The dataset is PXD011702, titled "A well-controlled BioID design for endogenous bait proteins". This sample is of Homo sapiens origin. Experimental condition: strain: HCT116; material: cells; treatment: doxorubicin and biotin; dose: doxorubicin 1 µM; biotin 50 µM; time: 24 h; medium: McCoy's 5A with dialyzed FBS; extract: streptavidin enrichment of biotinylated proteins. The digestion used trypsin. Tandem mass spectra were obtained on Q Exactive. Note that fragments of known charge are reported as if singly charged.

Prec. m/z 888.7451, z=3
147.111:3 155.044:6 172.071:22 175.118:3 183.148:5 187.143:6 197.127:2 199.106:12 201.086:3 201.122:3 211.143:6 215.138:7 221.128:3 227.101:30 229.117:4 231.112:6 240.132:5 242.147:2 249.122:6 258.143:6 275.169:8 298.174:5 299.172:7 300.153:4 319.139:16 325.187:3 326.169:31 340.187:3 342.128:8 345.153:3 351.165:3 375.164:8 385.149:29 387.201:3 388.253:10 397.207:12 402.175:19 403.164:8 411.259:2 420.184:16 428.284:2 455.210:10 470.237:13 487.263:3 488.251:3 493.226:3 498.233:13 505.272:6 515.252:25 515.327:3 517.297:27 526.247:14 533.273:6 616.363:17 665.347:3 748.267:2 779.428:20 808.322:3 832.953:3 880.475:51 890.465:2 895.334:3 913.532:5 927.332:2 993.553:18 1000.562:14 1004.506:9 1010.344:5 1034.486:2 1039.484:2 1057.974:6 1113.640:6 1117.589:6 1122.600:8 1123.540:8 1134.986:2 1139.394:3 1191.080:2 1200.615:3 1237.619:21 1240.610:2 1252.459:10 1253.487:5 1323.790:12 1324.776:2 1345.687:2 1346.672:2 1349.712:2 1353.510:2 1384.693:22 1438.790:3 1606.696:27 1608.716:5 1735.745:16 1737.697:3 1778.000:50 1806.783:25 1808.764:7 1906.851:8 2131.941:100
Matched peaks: 2131.941 y17 | 880.475 y7 | 326.169 PEV internal | 227.101 PE internal | 517.297 y4 | 1606.696 y12 | 1806.783 y14 | 515.252 b5-H2O | 1384.693 y11 | 172.071 b2 | 1237.619 y10 | 779.428 y6 | 402.175 b4-H2O | 993.553 y8 | 616.363 y5 | 420.184 b4 | 319.139 b3 | 1735.745 y13 | 526.247 PEVAE internal | 199.106 PE-CO internal | 397.207 PEVA internal | 388.253 y3 | 1122.600 y9 | 275.169 y2 | 403.164 b4-NH3 | 215.138 TL internal | 258.143 y2-NH3 | 155.044 b2-NH3 | 1057.974 y17-NH3++ | 533.273 b5 | 211.143 LP internal | 505.272 a5 | 249.122 FT internal | 187.143 TL-CO internal | 231.112 FT-H2O internal | 183.148 LP-CO internal | 300.153 EVA internal | 229.117 EV internal | 147.111 y1 | 340.187 LPE internal | 493.226 TYVE internal | 201.122 EV-CO internal | 201.086 AE internal | 221.128 FT-CO internal | 197.127 TL-H2O internal | 242.147 LQ internal
Ranking:
1) GNFTLPEVAEC(+119.00)FDEITYVELQK	90%
Mods: cysteinylation on C11
Theoretical neutral mass: 2663.2135 Da
Explained intensity: 67%
Backbone bonds with an ion: 18 of 21
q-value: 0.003
Protein: Heterogeneous nuclear ribonucleoprotein U (HNRNPU, Q00839)
Residues: 638-659
Protein's organism: Homo sapiens
Measured neutral mass: 2663.213 Da
Order not fixed by the main ion series: G1-N2, P6-V8